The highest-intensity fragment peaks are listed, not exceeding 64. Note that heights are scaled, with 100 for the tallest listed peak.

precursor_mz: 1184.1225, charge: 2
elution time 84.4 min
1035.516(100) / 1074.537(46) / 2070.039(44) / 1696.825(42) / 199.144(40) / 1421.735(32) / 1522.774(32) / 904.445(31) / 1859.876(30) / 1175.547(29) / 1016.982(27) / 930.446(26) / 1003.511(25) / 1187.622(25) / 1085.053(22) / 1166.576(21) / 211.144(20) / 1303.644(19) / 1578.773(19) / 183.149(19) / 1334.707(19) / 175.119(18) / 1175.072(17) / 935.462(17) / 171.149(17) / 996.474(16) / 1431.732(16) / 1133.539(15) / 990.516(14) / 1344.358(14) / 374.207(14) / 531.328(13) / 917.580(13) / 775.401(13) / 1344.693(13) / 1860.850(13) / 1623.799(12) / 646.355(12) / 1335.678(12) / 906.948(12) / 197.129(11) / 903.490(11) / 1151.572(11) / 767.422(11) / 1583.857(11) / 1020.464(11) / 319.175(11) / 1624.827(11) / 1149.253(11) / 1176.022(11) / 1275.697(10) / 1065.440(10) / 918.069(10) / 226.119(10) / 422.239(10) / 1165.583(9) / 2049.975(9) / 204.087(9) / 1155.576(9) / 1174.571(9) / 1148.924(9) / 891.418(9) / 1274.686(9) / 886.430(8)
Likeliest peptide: VVVPIYC[Propionamide]TSFLAVEEDKQQK (0.99)
Formula: C107H171N25O33S
Calculated mass: 2366.2192 Da
Precursor error: +4.8 ppm
Explained intensity: 55%
Bonds covered: 14 of 19
Protein match: Calcium homeostasis endoplasmic reticulum protein (CHERP, Q8IWX8)
Observed mass: 2366.230 Da
Matched peaks: 531.328 = y4 | 646.355 = y5 | 775.401 = y6 | 904.445 = y7 | 1003.511 = y8 | 1074.537 = y9 | 1187.622 = y10 | 1334.707 = y11 | 1421.735 = y12 | 1522.774 = y13 | 1696.825 = y14 | 1859.876 = y15 | 930.446 = y15^2+ | 2070.039 = y17 | 1035.516 = y17^2+ | 1085.053 = y18^2+ | 199.144 = b2 | 886.430 = y7-H2O | 1275.697 = b11-H2O | 171.149 = a2 | 183.149 = int PI-CO | 197.129 = int VP | 211.144 = int PI | 374.207 = int PIY

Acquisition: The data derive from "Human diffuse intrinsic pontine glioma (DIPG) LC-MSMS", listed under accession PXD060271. The sample was taken from Homo sapiens. Digestion protease: trypsin. The fragmentation method was HCD, and the measurements were made on Q Exactive HF.